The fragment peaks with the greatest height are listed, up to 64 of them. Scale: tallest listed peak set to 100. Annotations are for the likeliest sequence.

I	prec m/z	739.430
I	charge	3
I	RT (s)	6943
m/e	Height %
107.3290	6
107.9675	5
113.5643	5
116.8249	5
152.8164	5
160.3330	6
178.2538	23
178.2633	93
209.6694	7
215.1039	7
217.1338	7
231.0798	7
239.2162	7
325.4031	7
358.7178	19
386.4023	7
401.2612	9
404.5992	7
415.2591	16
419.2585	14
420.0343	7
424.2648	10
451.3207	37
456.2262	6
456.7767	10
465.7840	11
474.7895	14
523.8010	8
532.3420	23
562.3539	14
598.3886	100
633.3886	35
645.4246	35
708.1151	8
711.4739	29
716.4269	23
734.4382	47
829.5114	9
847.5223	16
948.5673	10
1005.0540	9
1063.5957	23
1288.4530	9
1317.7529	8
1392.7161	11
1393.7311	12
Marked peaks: 215.1039 -> internal DV; 451.3207 -> y1; 562.3539 -> b3; 598.3886 -> y2; 633.3886 -> b4; 711.4739 -> y3; 716.4269 -> b5-H2O; 734.4382 -> b5; 829.5114 -> b6-H2O; 847.5223 -> b6; 948.5673 -> b7; 1063.5957 -> b8; 1392.7161 -> b11; 1393.7311 -> b11 13C
Proposed peptide: [TMTpro]-SIGATLTDVDDLIFK[TMTpro]
Conf.: high, 99%
Modified residues: a TMTpro tag on the N-terminus and a TMTpro tag on K15
Calculated monoisotopic mass: 2215.2597 Da
Share of listed intensity explained: 47%
From protein: Intermembrane lipid transfer protein VPS13C (Vps13c, Q8BX70)
Residues: 3362-3376
Order not shown by the fragments: S1-G3, V9-D11

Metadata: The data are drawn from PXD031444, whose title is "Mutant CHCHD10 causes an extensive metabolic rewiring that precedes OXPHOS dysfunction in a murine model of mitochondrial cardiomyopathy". Source organism: Mus musculus. Proteins were proteolysed with trypsin. MS/MS on Orbitrap Fusion Lumos, fragmentation by HCD.